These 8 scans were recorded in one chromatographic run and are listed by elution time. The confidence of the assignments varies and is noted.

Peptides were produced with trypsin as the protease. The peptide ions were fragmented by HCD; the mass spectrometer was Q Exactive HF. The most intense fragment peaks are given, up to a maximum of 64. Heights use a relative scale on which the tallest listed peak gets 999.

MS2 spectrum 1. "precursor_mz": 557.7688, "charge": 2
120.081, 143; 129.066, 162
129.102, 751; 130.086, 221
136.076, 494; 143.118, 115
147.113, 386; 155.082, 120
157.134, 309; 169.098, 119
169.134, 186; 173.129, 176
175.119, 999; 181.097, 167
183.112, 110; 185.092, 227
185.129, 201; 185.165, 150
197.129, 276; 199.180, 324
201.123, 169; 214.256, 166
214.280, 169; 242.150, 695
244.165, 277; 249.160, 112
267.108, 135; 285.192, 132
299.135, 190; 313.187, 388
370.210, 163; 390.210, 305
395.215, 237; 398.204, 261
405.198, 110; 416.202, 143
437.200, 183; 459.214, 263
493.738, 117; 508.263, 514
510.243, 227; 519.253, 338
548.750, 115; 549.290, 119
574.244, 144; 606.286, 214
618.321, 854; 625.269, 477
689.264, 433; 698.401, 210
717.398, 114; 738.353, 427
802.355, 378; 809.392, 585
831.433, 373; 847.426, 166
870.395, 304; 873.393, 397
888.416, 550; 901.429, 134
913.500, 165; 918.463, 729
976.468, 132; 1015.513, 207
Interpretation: GAIAIDDHM[Oxidation]R, moderate or GAIAIDDH[Oxidation]MR, very low
Peak identities (first sequence):
mz,ion
129.07,b2
175.12,y1
242.15,b3
285.19,a4
313.19,b4
395.22,y3-CH4SO
405.20,y7-CH4SO²⁺
437.20,y7²⁺
459.21,y3
493.74,y8²⁺
510.24,y4-CH4SO
574.24,y4
625.27,y5-CH4SO
689.26,y5
738.35,y6-CH4SO
802.36,y6
809.39,y7-CH4SO
873.39,y7

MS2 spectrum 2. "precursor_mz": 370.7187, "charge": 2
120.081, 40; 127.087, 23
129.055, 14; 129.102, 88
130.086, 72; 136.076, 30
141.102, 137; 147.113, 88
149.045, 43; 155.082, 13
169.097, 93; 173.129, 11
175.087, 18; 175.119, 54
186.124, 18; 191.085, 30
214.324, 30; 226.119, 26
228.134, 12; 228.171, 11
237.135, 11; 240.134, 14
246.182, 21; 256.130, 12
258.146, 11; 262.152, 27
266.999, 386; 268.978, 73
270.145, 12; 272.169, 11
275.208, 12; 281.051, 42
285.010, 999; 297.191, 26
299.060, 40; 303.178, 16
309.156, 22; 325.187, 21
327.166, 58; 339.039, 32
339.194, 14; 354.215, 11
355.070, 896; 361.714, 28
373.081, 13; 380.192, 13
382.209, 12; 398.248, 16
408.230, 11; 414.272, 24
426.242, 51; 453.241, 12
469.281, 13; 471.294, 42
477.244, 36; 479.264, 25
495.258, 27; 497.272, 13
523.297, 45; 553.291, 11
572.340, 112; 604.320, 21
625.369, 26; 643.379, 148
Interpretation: PATGPAVK, very high
Share of listed intensity explained: 26%
Peak identities:
mz,ion
129.10,y1-H2O
130.09,y1-NH3
141.10,a2
147.11,y1
169.10,b2
226.12,internal GPA
228.17,y2-H2O
246.18,y2
256.13,internal TGP
270.15,b3
309.16,b4-H2O
325.19,internal GPAV
327.17,b4
361.71,precursor-H2O²⁺
414.27,y4
471.29,y5
477.24,b6-H2O
495.26,b6
572.34,y6
625.37,y7-H2O
643.38,y7

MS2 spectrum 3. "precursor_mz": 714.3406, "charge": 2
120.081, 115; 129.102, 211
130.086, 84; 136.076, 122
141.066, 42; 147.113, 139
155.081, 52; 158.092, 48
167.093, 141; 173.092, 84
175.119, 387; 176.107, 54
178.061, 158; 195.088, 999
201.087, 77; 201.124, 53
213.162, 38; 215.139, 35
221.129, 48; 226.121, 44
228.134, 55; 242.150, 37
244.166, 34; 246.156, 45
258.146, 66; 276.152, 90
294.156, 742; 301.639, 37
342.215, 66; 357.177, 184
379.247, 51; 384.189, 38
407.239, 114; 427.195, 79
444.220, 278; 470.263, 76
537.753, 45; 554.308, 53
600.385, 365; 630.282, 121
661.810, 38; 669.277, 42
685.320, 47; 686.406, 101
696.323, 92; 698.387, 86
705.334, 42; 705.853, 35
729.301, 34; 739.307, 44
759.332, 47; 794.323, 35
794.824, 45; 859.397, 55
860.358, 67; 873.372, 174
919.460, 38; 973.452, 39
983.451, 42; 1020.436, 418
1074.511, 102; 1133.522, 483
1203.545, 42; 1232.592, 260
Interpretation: GHVIFNEGEPGDR isolated at M+1, very high
Share of listed intensity explained: 60%
Peak identities:
mz,ion
120.08,immonium F
155.08,internal PG
158.09,y1-NH3
167.09,a2
175.12,y1
195.09,b2
213.16,internal VI
294.16,b3
379.25,a4
407.24,b4
427.20,y4-NH3
444.22,y4
554.31,b5
630.28,y6
685.32,y12²⁺
705.33,precursor-NH3²⁺
759.33,y7
873.37,y8
983.45,b9
1020.44,y9
1133.52,y10
1232.59,y11

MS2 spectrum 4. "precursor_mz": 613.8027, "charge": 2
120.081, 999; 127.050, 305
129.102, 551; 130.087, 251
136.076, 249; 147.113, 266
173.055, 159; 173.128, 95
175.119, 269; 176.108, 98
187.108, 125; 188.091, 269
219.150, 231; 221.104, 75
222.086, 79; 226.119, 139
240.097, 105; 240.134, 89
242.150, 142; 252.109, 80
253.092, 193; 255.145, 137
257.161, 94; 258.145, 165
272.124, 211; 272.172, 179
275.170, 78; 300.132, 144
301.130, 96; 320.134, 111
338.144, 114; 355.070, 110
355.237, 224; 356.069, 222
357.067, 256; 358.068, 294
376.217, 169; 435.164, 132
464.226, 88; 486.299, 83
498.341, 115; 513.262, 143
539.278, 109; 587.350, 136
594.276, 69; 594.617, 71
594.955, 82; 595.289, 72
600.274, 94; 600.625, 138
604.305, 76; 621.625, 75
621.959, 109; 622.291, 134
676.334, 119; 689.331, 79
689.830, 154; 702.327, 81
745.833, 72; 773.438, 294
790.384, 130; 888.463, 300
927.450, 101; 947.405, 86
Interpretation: EAHDWTLTPR isolated at M+1, very high
Share of listed intensity explained: 19%
Peak identities:
mz,ion
175.12,y1
255.15,y2-NH3
272.17,y2
320.13,b5²⁺
338.14,b3
435.16,b4-H2O
486.30,y4
513.26,y8²⁺
587.35,y5
604.31,precursor-H2O²⁺
773.44,y6
888.46,y7

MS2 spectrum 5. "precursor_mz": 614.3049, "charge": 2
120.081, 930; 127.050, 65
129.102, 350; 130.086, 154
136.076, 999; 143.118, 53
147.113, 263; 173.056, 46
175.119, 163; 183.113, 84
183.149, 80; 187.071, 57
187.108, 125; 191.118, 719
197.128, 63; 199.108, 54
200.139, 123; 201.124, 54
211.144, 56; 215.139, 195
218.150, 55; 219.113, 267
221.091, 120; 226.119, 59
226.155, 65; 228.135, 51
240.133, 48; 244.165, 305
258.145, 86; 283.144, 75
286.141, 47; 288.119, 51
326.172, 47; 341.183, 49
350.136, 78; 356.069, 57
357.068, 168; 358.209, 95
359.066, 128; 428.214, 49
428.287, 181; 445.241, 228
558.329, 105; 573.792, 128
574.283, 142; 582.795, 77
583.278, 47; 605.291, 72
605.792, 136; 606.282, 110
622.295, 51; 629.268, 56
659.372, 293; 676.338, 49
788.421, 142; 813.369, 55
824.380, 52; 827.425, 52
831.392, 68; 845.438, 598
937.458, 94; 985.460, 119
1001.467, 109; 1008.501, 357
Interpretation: AFYGETISNPK isolated at M+1, very high
Share of listed intensity explained: 70%
Peak identities:
mz,ion
120.08,immonium F
129.10,y1-H2O
130.09,y1-NH3
136.08,immonium Y
147.11,y1
183.11,internal IS-H2O
187.07,internal GE
191.12,a2
197.13,internal TI-H2O
201.12,internal IS
215.14,internal TI
219.11,b2
221.09,internal YG
226.16,y2-H2O
244.17,y2
288.12,internal GET
341.18,y3-NH3
350.14,internal YGE
358.21,y3
428.21,y4-NH3
445.24,y4
558.33,y5
605.29,precursor-NH3²⁺
605.79,precursor-NH3²⁺ iso1
659.37,y6
788.42,y7
827.43,y8-H2O
845.44,y8
1008.50,y9

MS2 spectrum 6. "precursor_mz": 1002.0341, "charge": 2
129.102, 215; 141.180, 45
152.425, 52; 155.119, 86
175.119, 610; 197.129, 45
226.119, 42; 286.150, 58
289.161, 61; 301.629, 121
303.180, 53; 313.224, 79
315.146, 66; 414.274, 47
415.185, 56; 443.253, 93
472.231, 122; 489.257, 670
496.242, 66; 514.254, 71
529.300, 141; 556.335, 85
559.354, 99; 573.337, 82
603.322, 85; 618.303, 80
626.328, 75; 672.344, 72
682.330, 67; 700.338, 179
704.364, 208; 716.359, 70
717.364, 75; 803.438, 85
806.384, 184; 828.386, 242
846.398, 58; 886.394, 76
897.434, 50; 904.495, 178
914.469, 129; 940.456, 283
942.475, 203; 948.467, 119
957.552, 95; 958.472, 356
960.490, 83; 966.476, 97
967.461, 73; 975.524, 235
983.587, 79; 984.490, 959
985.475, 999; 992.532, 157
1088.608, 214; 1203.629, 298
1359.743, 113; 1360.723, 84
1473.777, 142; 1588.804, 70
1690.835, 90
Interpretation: KLATDNGVDLATVTGTGVGGR isolated at M+1, very high
Share of listed intensity explained: 30%
Peak identities:
mz,ion
175.12,y1
289.16,y3
313.22,b3
414.27,b4
529.30,b5
603.32,y7
704.36,y8
803.44,y9
897.43,b9-NH3
904.50,y10
914.47,b9
975.52,y11
992.53,precursor-H2O²⁺
1088.61,y12
1203.63,y13
1359.74,y15
1473.78,y16
1588.80,y17

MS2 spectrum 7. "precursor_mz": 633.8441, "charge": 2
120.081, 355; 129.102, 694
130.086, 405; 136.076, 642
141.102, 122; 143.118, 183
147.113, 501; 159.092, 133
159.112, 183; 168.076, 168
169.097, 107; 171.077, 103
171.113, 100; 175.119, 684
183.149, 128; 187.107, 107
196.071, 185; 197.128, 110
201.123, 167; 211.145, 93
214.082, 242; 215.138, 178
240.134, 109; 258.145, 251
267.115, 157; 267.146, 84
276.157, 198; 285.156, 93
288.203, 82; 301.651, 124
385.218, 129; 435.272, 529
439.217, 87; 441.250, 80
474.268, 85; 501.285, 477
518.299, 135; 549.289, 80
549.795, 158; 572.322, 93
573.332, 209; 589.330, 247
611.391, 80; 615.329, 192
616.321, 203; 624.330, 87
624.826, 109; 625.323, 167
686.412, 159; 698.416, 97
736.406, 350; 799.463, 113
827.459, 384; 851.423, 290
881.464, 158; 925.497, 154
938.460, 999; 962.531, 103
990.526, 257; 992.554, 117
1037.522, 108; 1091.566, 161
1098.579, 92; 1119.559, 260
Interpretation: RIDILSEYEK isolated at M+1, very high
Share of listed intensity explained: 36%
Peak identities:
mz,ion
129.10,y1-H2O
130.09,y1-NH3
136.08,immonium Y
147.11,y1
258.15,y2-H2O
276.16,y2
385.22,b3
439.22,y3
611.39,b5
624.33,precursor-H2O²⁺
624.83,precursor-NH3²⁺
625.32,precursor-NH3²⁺ iso1
698.42,b6
799.46,a7
827.46,b7
881.46,y7
962.53,a8
990.53,b8
1091.57,y9-H2O
1119.56,b9

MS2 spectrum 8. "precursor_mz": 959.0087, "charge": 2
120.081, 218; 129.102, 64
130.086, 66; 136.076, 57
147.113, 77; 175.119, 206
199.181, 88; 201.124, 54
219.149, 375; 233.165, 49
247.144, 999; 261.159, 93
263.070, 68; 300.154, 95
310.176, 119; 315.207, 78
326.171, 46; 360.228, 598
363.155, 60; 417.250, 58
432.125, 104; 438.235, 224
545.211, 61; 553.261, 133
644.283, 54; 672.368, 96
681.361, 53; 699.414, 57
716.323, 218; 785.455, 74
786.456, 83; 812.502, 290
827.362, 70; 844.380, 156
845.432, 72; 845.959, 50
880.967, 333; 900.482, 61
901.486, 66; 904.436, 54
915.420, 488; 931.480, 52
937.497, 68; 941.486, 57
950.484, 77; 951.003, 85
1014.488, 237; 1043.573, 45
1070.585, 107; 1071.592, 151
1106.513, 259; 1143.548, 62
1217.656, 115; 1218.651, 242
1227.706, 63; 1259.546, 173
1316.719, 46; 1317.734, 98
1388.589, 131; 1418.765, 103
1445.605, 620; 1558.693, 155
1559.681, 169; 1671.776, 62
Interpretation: LADAGATVFGLDLPASIER isolated at M+1, high
Share of listed intensity explained: 18%
Peak identities:
mz,ion
120.08,immonium F
175.12,y1
300.15,b3
417.25,y3
672.37,y6
681.36,b8-H2O
785.46,y7
786.46,y7 iso1
900.48,y8
901.49,y8 iso1
1070.59,y10
1071.59,y10 iso1
1217.66,y11
1218.65,y11 iso1
1316.72,y12